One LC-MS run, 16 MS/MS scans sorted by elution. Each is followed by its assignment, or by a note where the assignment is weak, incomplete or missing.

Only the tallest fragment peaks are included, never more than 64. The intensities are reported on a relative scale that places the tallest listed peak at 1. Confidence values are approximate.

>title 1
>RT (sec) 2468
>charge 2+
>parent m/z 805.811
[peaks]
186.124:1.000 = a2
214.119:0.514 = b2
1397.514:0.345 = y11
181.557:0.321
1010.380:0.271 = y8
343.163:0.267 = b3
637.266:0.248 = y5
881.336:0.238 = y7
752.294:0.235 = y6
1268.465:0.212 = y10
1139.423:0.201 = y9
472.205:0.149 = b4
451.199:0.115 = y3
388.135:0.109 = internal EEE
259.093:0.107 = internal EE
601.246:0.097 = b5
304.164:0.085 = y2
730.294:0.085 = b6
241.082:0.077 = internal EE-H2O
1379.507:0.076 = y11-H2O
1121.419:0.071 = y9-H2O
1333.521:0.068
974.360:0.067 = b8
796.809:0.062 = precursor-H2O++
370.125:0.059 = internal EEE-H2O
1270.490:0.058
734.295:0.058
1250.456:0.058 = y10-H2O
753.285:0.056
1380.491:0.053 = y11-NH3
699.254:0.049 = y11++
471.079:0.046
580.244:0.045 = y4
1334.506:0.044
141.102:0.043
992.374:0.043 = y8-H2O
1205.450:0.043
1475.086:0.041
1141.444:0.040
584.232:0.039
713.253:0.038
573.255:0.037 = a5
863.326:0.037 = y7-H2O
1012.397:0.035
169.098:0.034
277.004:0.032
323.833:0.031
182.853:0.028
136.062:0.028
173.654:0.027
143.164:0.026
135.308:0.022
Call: [+57.0215]-GVEEEEEDGEM[+15.9949]RE, 70%

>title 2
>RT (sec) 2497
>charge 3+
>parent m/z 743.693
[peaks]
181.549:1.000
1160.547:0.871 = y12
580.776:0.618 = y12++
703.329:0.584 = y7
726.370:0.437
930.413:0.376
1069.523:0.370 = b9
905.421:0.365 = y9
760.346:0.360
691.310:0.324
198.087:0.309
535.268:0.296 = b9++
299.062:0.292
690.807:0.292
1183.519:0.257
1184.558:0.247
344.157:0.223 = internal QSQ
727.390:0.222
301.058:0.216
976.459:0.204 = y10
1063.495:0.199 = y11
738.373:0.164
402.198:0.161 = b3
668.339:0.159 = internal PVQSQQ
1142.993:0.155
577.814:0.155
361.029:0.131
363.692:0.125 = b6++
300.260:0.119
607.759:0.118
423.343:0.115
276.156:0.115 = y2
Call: DK[+57.0215]TPVQSQQPSATTPSGADEK, 20%; else [+57.0215]-DKTPVQSQQPSATTPSGADEK, 10%; else D[+57.0215]KTPVQSQQPSATTPSGADEK, 5%
Positional isomers that this scan does not fully resolve.

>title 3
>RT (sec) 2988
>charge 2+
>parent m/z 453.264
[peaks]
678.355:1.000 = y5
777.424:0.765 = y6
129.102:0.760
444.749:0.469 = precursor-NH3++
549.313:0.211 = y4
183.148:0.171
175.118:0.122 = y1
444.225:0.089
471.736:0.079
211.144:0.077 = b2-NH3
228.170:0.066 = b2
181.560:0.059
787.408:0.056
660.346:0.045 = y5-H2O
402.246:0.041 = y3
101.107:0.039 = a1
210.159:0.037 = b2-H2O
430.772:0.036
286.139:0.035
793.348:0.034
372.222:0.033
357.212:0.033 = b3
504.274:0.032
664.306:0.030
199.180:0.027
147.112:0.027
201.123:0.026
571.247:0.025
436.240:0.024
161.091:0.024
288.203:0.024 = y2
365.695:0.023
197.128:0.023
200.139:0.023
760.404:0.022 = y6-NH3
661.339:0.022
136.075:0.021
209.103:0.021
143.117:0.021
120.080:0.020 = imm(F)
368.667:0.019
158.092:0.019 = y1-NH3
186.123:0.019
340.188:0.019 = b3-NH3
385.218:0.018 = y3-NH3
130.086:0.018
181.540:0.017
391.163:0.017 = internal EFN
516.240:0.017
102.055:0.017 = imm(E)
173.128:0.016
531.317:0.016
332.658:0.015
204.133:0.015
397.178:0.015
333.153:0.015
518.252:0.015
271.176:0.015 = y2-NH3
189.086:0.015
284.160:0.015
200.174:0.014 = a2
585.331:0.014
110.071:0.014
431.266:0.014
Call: KVEFNIR, 99%
Modifications: none
Protein's organism: Mus musculus
Residues whose order the peaks leave open: none

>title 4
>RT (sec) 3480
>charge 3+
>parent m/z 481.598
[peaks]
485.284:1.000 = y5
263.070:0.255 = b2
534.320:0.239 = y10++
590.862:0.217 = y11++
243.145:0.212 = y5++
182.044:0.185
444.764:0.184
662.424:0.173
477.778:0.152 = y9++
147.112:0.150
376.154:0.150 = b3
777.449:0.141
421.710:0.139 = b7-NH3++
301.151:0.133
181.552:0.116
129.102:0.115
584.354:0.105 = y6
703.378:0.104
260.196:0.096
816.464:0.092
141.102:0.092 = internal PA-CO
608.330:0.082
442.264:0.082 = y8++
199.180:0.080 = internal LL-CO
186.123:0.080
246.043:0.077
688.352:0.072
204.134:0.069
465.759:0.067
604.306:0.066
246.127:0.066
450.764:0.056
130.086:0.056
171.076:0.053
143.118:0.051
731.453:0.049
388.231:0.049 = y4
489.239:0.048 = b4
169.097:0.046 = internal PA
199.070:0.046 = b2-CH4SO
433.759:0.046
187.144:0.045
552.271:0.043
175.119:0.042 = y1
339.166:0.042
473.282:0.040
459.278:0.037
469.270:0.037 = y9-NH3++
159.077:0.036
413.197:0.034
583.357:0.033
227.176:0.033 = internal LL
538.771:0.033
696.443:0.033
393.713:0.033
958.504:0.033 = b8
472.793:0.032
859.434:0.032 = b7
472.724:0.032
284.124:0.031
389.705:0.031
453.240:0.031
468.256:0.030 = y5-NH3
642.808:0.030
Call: DM[+15.9949]LLANK[+57.0215]VPAAAR, 75%

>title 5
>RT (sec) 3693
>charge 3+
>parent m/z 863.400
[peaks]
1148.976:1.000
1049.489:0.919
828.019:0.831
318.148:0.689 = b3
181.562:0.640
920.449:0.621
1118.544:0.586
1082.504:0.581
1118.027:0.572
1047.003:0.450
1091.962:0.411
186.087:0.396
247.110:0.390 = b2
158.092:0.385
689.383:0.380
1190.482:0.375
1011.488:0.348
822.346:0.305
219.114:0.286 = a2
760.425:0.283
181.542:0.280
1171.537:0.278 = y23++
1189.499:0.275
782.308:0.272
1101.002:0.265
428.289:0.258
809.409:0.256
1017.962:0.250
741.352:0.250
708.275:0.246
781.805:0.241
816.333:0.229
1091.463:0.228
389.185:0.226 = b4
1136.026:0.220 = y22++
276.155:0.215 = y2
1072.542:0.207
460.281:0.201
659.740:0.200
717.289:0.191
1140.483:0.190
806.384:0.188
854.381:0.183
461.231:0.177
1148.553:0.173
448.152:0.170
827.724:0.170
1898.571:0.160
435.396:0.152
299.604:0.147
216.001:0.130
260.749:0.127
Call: M[+15.9949]VAAATNNLC[+57.0215]EAANAAVQGH[+15.9949]ASQEK, 30%

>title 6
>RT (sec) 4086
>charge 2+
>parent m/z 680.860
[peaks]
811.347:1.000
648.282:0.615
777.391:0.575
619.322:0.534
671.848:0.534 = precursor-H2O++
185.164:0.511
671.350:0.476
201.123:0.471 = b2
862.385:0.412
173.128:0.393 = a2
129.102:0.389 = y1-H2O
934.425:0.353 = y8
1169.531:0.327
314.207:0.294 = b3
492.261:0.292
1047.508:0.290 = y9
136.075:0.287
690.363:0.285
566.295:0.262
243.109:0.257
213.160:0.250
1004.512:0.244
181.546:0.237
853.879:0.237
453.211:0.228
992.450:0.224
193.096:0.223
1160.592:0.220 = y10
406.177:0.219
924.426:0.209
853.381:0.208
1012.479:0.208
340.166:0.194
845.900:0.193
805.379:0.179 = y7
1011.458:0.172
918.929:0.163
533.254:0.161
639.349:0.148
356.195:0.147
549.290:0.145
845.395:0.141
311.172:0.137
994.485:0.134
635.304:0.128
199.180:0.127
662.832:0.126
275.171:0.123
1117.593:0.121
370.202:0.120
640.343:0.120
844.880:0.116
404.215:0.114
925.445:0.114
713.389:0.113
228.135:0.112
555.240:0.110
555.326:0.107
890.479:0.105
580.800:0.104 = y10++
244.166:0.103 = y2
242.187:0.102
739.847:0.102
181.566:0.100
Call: TVIIEQSW[+15.9949]GSPK, 25%; else TVIIEQSWGSP[+15.9949]K, 10%
Positional isomers that this scan does not fully resolve.

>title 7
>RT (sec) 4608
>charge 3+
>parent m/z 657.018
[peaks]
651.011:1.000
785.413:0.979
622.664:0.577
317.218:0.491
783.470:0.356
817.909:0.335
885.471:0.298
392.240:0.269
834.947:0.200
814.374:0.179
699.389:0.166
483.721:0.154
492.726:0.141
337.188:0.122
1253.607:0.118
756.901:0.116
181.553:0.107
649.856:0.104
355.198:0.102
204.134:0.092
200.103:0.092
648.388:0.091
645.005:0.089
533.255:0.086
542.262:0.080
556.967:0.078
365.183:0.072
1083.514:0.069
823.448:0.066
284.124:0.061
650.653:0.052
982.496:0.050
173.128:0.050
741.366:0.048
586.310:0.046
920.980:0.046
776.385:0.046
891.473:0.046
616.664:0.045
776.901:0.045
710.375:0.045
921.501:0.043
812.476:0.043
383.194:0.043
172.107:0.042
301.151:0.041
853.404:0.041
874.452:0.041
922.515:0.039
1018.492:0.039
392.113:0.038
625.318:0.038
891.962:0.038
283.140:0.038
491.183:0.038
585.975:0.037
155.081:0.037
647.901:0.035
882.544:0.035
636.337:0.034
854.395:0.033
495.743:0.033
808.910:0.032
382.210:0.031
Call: no peptide assigned

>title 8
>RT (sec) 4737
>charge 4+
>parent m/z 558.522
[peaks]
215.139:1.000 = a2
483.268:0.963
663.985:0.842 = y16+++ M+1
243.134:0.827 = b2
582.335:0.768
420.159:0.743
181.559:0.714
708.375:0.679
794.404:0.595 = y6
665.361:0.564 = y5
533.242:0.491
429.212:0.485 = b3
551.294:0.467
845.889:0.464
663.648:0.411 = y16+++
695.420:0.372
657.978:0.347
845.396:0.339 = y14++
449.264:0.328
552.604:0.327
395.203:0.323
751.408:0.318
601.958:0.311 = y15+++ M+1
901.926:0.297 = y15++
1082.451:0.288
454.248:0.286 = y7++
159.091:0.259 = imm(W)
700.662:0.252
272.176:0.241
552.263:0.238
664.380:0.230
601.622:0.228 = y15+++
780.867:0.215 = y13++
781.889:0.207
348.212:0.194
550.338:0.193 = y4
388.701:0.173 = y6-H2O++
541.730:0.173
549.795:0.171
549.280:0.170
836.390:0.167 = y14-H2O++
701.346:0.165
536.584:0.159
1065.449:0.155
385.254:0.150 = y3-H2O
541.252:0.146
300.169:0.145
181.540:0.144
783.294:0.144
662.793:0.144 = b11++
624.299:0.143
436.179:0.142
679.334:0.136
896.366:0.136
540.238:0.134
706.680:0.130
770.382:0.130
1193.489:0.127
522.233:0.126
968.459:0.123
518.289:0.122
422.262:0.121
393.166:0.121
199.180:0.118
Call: IEWLESHQDADIEDFK[+57.0215]AK, 35%

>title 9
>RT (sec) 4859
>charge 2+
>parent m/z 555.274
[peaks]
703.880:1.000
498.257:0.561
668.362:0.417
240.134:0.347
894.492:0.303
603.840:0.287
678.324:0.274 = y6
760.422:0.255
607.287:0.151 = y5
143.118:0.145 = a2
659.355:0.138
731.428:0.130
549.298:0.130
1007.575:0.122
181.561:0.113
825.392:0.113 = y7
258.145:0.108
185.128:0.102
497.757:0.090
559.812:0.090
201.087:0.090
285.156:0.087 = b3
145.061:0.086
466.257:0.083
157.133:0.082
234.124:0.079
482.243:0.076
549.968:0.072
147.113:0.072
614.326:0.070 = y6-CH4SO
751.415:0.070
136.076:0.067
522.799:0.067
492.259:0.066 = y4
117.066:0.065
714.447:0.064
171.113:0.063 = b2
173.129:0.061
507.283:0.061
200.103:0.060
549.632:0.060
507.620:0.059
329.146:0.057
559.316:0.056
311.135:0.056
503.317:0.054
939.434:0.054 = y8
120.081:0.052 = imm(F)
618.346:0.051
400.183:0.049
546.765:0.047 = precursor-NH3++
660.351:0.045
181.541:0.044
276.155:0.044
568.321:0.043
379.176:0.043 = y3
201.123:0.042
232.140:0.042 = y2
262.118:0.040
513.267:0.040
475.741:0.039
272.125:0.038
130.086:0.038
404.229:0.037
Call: GLNFADLM[+15.9949]GR, 95%
Modifications: oxidation on M8
Protein's organism: Mus musculus
Residues whose order the peaks leave open: G1-L2, G9-R10

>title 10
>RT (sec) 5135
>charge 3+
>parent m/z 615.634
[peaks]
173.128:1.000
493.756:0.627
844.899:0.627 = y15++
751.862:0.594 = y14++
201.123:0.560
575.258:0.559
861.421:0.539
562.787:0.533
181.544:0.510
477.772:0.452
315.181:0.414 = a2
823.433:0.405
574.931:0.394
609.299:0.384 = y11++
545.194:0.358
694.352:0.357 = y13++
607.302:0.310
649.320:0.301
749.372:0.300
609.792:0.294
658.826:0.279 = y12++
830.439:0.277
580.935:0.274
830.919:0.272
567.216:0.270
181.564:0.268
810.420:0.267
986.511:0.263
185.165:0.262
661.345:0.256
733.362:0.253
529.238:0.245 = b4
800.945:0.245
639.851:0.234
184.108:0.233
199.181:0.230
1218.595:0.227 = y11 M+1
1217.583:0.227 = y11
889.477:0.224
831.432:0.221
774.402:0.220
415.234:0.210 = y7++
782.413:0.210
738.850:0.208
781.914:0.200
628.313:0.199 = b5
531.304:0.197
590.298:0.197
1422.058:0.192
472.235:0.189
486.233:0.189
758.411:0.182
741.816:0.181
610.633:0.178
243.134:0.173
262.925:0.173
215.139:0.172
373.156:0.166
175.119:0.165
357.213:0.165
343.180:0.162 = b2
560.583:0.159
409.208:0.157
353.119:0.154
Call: [+57.0215]-VWDAVSGDELM[+15.9949]TLAHK, 35%

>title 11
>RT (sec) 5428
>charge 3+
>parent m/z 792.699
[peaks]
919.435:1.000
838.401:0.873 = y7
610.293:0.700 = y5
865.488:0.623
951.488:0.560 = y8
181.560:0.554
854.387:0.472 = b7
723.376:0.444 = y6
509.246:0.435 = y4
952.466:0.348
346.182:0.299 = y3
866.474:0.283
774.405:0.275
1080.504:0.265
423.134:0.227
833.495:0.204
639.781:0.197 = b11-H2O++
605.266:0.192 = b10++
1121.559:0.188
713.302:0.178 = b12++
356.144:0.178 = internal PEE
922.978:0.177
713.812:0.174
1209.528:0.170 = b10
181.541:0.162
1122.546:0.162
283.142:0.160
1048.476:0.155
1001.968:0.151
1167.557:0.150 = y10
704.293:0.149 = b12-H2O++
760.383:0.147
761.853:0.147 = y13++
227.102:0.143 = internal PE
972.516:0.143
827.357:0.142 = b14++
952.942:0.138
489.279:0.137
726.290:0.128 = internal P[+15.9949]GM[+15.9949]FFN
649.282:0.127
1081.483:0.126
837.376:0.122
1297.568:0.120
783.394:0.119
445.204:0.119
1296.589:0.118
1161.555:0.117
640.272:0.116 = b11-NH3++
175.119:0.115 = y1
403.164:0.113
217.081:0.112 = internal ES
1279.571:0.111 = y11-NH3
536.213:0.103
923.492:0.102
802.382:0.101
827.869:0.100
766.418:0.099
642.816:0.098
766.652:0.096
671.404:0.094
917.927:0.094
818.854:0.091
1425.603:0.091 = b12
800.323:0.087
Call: KP[+15.9949]GM[+15.9949]FFNPEESELDLTYGNR, 70%

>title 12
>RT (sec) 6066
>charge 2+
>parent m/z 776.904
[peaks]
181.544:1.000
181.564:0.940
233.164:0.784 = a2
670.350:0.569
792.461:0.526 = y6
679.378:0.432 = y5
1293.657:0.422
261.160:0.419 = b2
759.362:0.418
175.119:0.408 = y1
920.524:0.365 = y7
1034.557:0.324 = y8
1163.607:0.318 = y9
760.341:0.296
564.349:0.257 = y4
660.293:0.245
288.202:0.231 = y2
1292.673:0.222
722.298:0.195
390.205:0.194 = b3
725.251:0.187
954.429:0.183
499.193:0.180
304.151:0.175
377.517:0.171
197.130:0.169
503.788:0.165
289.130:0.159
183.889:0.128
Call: FLEENQLDYIIR, 99%
Modifications: none
Protein's organism: Mus musculus
Residues whose order the peaks leave open: F1-L2, Y9-I10

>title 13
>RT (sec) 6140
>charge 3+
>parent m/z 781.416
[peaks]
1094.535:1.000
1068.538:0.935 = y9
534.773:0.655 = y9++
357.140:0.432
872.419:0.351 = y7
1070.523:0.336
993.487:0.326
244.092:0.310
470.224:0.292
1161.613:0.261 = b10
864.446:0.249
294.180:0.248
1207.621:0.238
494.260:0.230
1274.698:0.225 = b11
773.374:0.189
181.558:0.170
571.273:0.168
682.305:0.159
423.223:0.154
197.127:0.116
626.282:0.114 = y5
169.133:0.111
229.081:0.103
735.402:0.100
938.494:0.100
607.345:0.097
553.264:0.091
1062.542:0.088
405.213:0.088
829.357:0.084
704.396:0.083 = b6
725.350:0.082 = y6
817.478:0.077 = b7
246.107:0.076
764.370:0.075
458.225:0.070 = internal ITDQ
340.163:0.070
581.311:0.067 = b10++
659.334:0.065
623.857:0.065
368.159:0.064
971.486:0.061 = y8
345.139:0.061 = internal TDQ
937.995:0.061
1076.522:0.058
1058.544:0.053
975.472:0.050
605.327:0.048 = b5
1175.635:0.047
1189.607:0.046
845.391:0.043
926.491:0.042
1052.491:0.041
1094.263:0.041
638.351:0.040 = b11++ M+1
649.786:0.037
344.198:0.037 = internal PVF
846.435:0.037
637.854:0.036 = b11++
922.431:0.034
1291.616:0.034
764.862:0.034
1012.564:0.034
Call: VKDVYVITDQIPVFVTM[+31.9898]SQK, 35%

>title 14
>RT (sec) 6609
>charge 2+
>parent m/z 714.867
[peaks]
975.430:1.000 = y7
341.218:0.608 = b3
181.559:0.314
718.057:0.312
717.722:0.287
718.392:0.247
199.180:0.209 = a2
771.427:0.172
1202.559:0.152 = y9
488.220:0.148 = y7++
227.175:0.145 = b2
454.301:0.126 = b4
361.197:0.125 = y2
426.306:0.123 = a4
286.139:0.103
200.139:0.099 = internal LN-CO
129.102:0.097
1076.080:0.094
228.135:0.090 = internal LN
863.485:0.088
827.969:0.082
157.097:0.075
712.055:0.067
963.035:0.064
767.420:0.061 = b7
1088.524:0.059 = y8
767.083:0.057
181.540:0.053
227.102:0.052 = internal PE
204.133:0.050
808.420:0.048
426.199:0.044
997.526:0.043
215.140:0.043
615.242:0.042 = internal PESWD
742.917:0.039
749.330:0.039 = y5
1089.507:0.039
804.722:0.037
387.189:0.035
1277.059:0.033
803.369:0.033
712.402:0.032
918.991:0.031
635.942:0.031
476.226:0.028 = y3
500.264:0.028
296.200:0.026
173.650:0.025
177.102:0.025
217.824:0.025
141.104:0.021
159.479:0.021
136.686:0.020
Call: ILNLPESWDWR, 99%
Modifications: none
Protein's organism: Mus musculus
Residues whose order the peaks leave open: P5-E6, W10-R11

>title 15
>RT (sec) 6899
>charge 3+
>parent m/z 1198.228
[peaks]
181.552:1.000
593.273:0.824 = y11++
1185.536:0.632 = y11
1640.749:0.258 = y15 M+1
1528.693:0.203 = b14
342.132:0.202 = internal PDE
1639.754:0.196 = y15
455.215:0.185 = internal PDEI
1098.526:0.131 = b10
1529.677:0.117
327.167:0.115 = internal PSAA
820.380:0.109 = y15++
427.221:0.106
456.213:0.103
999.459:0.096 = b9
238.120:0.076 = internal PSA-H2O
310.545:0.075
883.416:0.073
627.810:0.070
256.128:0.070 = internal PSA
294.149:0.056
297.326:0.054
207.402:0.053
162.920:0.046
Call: [+57.0215]-LGLGIDEDEVTAEEPSAAVPDEIPPLEGDEDASR, 15%; else LGLGIDE[+57.0215]DEVTAEEPSAAVPDEIPPLEGDEDASR, 5%; else LGLGIDEDE[+57.0215]VTAEEPSAAVPDEIPPLEGDEDASR, 5%
Positional isomers that this scan does not fully resolve.

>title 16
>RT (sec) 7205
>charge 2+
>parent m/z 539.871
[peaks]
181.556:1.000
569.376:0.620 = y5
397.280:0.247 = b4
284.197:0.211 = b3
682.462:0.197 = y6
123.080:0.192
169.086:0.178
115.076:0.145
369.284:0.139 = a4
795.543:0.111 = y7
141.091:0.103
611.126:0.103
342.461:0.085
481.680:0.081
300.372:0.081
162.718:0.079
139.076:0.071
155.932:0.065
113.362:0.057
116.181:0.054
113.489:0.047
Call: LGLLLPLLAR, 85%
Modifications: none
Protein's organism: Mus musculus
Residues whose order the peaks leave open: L1-L3, P6-R10

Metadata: The sample was obtained from Mus musculus. Immortalized mouse bone-marrow-derived macrophages were stimulated with hexa-acylated Kdo2-lipid A or tetra-acylated lipid IVa extracellularly, by transfection, or by Pam3CSK4 priming followed by transfection (non-canonical inflammasome stimulation), and profiled by label-free proteomics. These runs are a pilot comparing acyloxyacyl hydrolase (AOAH) knockout and wild-type macrophages under double stimulation with Kdo2-lipid A. Sample details: strain: immortalized bone-marrow-derived macrophages (iBMDM); material: cells; genotype: wild type; treatment: Pam3CSK4 priming then transfected Kdo2-lipid A (double stimulation); time: 6 h priming then 24 h transfection. Enzymatic digestion was performed using trypsin. Spectra were recorded on LTQ Orbitrap Elite using HCD fragmentation.